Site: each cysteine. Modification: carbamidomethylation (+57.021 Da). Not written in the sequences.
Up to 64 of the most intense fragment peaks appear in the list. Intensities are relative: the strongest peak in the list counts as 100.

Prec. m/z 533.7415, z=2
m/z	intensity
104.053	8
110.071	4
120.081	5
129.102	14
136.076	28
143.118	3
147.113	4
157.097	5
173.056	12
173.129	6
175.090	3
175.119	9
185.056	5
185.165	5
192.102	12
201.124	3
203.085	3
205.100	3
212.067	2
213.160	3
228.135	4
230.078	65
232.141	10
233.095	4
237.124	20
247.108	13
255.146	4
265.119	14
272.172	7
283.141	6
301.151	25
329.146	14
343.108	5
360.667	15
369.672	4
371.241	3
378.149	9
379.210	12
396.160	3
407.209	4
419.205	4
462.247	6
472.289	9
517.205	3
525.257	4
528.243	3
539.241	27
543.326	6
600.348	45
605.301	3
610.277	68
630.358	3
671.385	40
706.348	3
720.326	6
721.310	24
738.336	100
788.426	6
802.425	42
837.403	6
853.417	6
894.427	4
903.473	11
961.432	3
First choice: DGGVQACFGR (prob. 0.99)
Chemical formula: C43H67N15O15S
Monoisotopic mass: 1065.4662 Da
Precursor mass error: +2.1 ppm
Backbone bonds with an ion: 8 of 9
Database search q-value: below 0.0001
Species: Cricetulus griseus
Order not fixed by the main ion series: D1-G2
Ion assignments: Imm-F = 120.081; internal GV-CO = 129.102; internal GV = 157.097; b2 = 173.056; y1 = 175.119; b3-H2O = 212.067; internal VQ = 228.135; b3 = 230.078; y2 = 232.141; a4 = 301.151; b4 = 329.146; y6++ = 369.672; y3 = 379.210; y7++ = 419.205; b6 = 528.243; y4 = 539.241; y5 = 610.277; y6-NH3 = 721.310; y6 = 738.336; y7 = 837.403; y8 = 894.427
Another precursor seems to contribute: YTMAGATVPR/2 at m/z 533.77, with b2 = 265.119; y2 = 272.172; y3 = 371.241; b3 = 396.160; y4 = 472.289; y5 = 543.326; y6 = 600.348; y7 = 671.385; y8 = 802.425; y9 = 903.473

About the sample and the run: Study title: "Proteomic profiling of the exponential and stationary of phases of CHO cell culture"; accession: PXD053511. Sampled organism(s): Cricetulus griseus. Conditions of this sample: strain: CHO-K1GS (non-antibody producing); material: cell pellet; medium: CD FortiCHO with 4 mM L-glutamine; treatment: cycloheximide before harvest; dose: 100 µg/ml for 5 min; time: 96 h (exponential phase). Digested with trypsin. For these measurements the instrument was Orbitrap Eclipse and fragmentation was done by HCD.